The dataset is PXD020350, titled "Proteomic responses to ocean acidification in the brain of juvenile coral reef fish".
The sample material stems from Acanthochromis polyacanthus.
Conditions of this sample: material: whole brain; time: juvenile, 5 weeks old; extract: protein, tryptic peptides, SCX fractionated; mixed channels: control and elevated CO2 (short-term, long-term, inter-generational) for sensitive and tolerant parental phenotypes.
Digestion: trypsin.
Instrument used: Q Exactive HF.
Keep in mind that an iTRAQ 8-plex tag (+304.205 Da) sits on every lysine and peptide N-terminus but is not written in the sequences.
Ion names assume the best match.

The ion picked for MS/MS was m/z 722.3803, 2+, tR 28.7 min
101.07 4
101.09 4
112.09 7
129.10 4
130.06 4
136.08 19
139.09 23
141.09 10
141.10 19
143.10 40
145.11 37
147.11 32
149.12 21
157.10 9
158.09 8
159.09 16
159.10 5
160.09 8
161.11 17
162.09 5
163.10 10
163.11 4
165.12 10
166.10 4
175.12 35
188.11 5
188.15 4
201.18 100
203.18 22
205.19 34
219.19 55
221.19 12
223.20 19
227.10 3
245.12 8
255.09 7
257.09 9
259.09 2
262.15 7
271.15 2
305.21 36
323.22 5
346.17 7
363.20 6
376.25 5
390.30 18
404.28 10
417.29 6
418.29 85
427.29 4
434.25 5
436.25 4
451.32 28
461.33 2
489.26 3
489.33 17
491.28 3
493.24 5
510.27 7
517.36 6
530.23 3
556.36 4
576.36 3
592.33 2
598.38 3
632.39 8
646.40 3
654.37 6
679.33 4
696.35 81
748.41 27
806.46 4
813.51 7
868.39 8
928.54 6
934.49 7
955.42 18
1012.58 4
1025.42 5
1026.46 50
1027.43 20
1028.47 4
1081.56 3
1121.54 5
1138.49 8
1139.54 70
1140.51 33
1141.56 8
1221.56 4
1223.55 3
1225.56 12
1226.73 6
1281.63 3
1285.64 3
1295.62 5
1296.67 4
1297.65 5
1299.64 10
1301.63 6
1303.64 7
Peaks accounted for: 175.12 [y1] | 262.15 [y2] | 363.20 [y3] | 510.27 [y4] | 696.35 [y5] | 868.39 [y7] | 955.42 [y8] | 1026.46 [y9] | 418.29 [b1] | 489.33 [b2] | 576.36 [b3] | 748.41 [b5] | 934.49 [b6] | 1081.56 [b7] | 158.09 [y1-NH3] | 245.12 [y2-NH3] | 346.17 [y3-NH3] | 493.24 [y4-NH3] | 390.30 [a1] | 461.33 [a2] | 112.09 [immonium R-NH3] | 159.09 [immonium W] | 305.21 [tag ion]
Best hit: LASGDWFTSR
Match probability: 0.99
Mods: only the fixed ones
Molecular formula: C58[13C]7H98N17[15N]O19
Matched intensity: 33%
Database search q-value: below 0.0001
Species: Acanthochromis polyacanthus
Neutral mass: 1442.746 Da